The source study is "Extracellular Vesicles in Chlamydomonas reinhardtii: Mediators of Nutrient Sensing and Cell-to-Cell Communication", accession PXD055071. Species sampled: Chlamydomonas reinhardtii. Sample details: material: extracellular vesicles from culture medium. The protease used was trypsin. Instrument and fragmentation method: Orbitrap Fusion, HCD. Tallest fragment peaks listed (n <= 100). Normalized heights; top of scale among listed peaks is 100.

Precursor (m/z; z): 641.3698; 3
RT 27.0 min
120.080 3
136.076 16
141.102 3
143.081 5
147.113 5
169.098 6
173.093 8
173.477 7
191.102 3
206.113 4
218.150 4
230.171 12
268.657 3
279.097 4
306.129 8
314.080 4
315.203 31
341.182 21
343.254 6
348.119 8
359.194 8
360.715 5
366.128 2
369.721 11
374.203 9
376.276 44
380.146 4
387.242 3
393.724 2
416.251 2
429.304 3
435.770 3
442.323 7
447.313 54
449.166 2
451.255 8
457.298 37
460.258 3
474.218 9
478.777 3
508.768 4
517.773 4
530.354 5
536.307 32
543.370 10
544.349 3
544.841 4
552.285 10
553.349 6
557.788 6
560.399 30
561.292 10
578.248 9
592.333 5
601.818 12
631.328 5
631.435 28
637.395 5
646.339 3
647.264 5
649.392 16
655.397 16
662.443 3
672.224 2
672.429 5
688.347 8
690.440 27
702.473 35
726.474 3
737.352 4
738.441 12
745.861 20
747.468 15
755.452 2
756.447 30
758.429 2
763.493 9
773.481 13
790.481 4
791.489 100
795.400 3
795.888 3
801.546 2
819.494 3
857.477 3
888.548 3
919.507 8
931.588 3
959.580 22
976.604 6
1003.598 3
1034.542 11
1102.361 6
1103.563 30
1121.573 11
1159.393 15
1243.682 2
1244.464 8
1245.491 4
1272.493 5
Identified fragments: Y immonium 136.076 | tag ion 230.171 | internal-YDS-H2O 348.119 | internal-YDS 366.128 | y1 376.276 | internal-TYD 380.146 | a3 429.304 | y2 447.313 | b3 457.298 | y3-NH3 543.370 | y3 560.399 | internal-PTTYD 578.248 | y4 631.435 | b5-H2O 637.395 | b5 655.397 | y5 702.473 | b6-H2O 738.441 | b6 756.447 | y6 801.546 | b7 919.507 | y8 1003.598 | b8 1034.542 | b9-H2O 1103.563 | b9 1121.573
Proposed sequence: (tmt)-AGVPTTYDSVAALAK(tmt)
Match confidence: 99%
Calculated mass: 1921.0926 Da
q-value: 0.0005
From protein: SAP domain-containing protein (CHLRE_15g635650v5, A0A0M5MUP5)
Location: 805-819
Organism: Chlamydomonas reinhardtii
Measured neutral mass: 1921.088 Da
Stretches of unproven order: A1-V3, P4-T5